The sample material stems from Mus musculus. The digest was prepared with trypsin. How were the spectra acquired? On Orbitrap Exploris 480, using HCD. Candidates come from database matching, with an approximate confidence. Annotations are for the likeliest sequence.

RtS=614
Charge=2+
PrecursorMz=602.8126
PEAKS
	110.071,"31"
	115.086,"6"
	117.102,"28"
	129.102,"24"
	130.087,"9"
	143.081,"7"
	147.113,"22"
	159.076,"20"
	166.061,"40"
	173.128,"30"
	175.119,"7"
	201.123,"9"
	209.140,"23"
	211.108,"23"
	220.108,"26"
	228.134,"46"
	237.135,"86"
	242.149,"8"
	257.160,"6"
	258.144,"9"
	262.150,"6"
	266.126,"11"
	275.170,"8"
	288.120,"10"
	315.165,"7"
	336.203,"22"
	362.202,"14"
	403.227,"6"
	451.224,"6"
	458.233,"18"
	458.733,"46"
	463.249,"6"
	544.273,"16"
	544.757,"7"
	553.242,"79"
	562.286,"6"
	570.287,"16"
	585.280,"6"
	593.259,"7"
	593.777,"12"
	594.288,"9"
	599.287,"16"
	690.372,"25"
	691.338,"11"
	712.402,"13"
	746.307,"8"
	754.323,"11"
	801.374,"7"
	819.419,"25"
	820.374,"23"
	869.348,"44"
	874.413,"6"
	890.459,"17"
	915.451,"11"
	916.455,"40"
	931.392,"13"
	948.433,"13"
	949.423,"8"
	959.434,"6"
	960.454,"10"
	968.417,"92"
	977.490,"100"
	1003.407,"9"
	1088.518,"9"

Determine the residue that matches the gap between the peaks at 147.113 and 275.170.
The interval measures 128.057 and matches glutamine (Q), residue mass 128.059.

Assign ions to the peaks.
[(129.10, "y1-H2O"), (130.09, "y1-NH3"), (147.11, "y1"), (211.11, "b2-NH3"), (228.13, "b2"), (257.16, "y2-H2O"), (258.14, "y2-NH3"), (275.17, "y2"), (288.12, "int(SAE)"), (315.17, "b3"), (403.23, "y3"), (544.27, "y10-H2O++"), (544.76, "y10-NH3++"), (594.29, "precursor-NH3++"), (690.37, "y6"), (819.42, "y7"), (890.46, "y8"), (960.45, "y9-NH3"), (977.49, "y9"), (1088.52, "y10-NH3")]

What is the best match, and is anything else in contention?
VQSAESSLQQK
Match probability: 99%
Another precursor seems to contribute: VHVDC[Carbamidomethyl]MTSQK, charge 2, m/z 602.78; its peaks: b2 237.14, b3 336.20, y3 362.20, y4 463.25, y6 754.32, y7 869.35, y8 968.42